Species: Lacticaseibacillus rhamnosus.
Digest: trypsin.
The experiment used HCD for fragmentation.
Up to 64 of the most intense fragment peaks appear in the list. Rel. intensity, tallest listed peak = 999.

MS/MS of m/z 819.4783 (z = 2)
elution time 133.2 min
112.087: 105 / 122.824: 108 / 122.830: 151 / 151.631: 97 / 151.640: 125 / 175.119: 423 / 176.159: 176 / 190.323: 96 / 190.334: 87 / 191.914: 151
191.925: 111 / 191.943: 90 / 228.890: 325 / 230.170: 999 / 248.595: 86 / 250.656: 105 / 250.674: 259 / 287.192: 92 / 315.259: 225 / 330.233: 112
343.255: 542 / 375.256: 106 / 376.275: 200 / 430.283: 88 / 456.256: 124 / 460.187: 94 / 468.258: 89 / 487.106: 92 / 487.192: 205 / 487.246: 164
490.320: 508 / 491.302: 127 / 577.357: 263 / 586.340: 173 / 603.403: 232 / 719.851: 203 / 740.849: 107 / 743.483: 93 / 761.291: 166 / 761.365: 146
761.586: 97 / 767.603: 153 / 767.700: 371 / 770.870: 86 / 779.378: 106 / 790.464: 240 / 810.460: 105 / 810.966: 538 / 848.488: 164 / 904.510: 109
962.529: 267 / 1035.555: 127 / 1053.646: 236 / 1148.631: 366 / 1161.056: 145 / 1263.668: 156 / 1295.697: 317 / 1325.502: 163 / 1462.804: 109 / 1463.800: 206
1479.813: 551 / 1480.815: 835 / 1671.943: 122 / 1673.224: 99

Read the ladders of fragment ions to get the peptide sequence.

Precursor m/z 819.4783 at 2+ works out to 1636.942 Da neutral mass.

y fragments, read from the C-terminus, starting with one water and one proton (19.018):
y1 376.275: +357.257 = K(+229.16)
y3 603.403: +227.128 = possibly A + R, or L/I + N, or Q + V (order not shown)
y5 848.488: +245.085 = possibly M + N (order not shown)
y6 962.529: +114.041 = N
y? 1295.697: +333.168 = residues left unassigned
Going from the last y ion to the whole peptide (MH+): 342.25 = L/I with the terminal +229.16

Starting from a proton (1.007), the b series reads from the N-terminus:
b1 343.255: +342.248 = L/I with the terminal +229.16
b2 490.320: +147.065 = F
b3 577.357: +87.037 = S
b5 790.464: +213.107 = possibly G + R, or N + V (order not shown)
b6 904.510: +114.046 = N
b7 1035.555: +131.045 = M
b8 1148.631: +113.076 = L/I
Gap from the last b ion to MH+ - H2O: 471.31 = possibly K(+229.16) + N (order not shown)

The complement of y 962.529 lies 99.07 from b 577.357: V
The complement of y 376.275 lies 114.05 from b 1148.631: N

So the match is [TMT6plex]-LFSVNNMLNK[TMT6plex], and its mass works out to 1636.938 Da. The mass differences alone cannot distinguish L from I.

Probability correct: 0.99
Fragment matches: 230.17 tag ion, 315.26 a1, 343.26 b1, 376.28 y1, 490.32 b2, 577.36 b3, 603.40 y3, 790.46 b5, 810.97 prec-NH3^2+, 848.49 y5, 904.51 b6, 962.53 y6, 1035.56 b7, 1148.63 b8, 1295.70 y9